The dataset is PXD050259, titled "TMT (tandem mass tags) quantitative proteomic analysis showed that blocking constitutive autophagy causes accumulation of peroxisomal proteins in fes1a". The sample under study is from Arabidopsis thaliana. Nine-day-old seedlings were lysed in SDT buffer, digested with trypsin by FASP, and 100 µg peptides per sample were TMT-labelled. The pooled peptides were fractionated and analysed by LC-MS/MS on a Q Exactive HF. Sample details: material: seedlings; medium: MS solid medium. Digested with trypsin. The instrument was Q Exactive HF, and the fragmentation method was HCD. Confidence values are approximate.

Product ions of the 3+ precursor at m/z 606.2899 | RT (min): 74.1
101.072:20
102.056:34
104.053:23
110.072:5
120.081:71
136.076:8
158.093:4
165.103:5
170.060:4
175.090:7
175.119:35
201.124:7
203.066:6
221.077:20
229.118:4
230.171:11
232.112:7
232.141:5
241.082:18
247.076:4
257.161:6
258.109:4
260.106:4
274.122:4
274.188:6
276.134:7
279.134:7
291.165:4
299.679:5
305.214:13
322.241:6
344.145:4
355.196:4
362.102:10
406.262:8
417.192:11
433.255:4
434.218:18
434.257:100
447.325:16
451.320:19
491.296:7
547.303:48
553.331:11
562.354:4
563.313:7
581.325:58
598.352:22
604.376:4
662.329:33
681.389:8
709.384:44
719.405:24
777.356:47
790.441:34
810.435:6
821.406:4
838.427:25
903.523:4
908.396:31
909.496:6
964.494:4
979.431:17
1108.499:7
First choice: [TMTpro]-EFQEAMDDIC[Carbamidomethyl]VR
Match probability: 99%
Theoretical neutral mass: 1815.8456 Da; Precursor mass error: +1.2 ppm; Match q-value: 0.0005; Measured neutral mass: 1815.848 Da
Marked peaks:
101.072:20 "immonium Q"
102.056:34 "immonium E"
104.053:23 "immonium M"
110.072:5 "?"
120.081:71 "immonium F"
136.076:8 "?"
158.093:4 "y1-NH3"
165.103:5 "?"
170.060:4 "?"
175.090:7 "?"
175.119:35 "y1"
201.124:7 "int DI-CO"
203.066:6 "?"
221.077:20 "?"
229.118:4 "int DI"
230.171:11 "?"
232.112:7 "int C[Carbamidomethyl]V-CO"
232.141:5 "?"
241.082:18 "?"
247.076:4 "int MD"
257.161:6 "y2-NH3"
258.109:4 "int QE"
260.106:4 "int C[Carbamidomethyl]V"
274.122:4 "int IC[Carbamidomethyl]"
274.188:6 "y2"
276.134:7 "int FQ"
279.134:7 "?"
291.165:4 "?"
299.679:5 "?"
305.214:13 "intact tag"
322.241:6 "?"
344.145:4 "int DDI"
355.196:4 "?"
362.102:10 "int MDD"
406.262:8 "a1"
417.192:11 "y3-NH3"
433.255:4 "?"
434.218:18 "y3"
434.257:100 "b1"
447.325:16 "?"
451.320:19 "?"
491.296:7 "?"
547.303:48 "y4"
553.331:11 "a2"
562.354:4 "?"
563.313:7 "b2-H2O"
581.325:58 "b2"
598.352:22 "?"
604.376:4 "?"
662.329:33 "y5"
681.389:8 "a3"
709.384:44 "b3"
719.405:24 "?"
777.356:47 "y6"
790.441:34 "?"
810.435:6 "a4"
821.406:4 "b4-NH3"
838.427:25 "b4"
903.523:4 "?"
908.396:31 "y7"
909.496:6 "?"
964.494:4 "?"
979.431:17 "y8"
1108.499:7 "?"